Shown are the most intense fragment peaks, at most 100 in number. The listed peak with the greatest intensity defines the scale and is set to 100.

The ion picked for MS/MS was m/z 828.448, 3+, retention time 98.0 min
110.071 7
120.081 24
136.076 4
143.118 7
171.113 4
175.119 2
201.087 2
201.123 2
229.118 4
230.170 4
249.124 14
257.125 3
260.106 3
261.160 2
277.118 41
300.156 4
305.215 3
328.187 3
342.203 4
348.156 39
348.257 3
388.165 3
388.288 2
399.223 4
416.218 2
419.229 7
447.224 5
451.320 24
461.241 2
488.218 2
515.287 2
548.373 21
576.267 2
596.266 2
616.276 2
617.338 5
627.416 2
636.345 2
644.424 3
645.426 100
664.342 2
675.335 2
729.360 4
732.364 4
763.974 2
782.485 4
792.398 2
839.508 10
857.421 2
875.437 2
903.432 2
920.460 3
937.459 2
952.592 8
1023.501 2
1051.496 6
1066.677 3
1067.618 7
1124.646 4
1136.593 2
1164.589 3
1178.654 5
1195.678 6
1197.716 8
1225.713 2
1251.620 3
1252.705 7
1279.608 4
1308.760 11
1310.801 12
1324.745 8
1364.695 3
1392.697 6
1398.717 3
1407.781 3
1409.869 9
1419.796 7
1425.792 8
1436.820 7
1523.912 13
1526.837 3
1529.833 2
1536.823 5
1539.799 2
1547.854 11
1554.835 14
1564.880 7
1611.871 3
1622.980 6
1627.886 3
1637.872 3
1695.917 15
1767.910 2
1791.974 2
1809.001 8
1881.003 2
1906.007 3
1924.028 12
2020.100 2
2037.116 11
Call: FEAVLDLMQQLQDLGHPPK[TMTpro]
Conf.: 99%
Mods: a TMTpro tag on K19
Matched intensity: 69%
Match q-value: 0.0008
Peaks accounted for: 451.320 y1, 548.373 y2, 645.426 y3, 782.485 y4, 839.508 y5, 952.592 y6, 1067.618 y7, 1195.678 y8, 1308.760 y9, 1436.820 y10, 1564.880 y11, 1695.917 y12, 1809.001 y13, 1924.028 y14, 2037.116 y15, 277.118 b2, 348.156 b3, 447.224 b4, 675.335 b6, 627.416 y3-H2O, 1178.654 y8-NH3, 1419.796 y10-NH3, 1547.854 y11-NH3, 1791.974 y13-NH3, 1906.007 y14-H2O, 2020.100 y15-NH3, 1398.717 b12-H2O, 249.124 a2, 419.229 a4, 143.118 int AV-CO, 171.113 int AV, 201.087 int EA, 201.123 int LD-CO, 229.118 int LD, 257.125 int QQ, 260.106 int MQ, 300.156 int EAV, 328.187 int VLD, 342.203 int LDL, 388.165 int MQQ, 399.223 int AVLD, 488.218 int DLMQ, 110.071 immonium H, 120.081 immonium F, 305.215 tag ion

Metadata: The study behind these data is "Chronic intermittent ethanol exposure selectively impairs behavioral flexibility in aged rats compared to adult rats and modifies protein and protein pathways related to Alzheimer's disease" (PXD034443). Species: Rattus norvegicus. Conditions of this sample: material: hippocampus; time: young adult (8 weeks old at start); tmt mix: ethanol gavage and water gavage rats; fraction: 10. Cleavage enzyme: trypsin. Measured on Q Exactive HF.